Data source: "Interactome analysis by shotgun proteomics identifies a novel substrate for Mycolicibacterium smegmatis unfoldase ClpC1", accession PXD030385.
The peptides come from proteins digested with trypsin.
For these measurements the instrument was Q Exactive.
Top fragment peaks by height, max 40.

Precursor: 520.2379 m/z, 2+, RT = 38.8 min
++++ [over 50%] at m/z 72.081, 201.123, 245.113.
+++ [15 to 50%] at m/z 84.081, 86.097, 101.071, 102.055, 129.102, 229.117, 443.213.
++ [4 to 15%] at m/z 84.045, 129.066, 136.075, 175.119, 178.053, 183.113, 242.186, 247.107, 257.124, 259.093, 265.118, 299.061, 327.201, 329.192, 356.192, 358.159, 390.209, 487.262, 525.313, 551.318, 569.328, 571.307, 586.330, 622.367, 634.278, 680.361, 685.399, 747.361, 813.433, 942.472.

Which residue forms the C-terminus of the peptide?
Arginine, i.e. R.

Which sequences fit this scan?
EYLDETGGR
P(correct): 0.98
Close rivals: none

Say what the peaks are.
m/z 84.045: imm. E-H2O
m/z 86.097: imm. L/I
m/z 102.055: a1
m/z 136.075: imm. Y
m/z 175.119: y1
m/z 265.118: a2
m/z 390.209: y4
m/z 634.278: y6
m/z 747.361: y7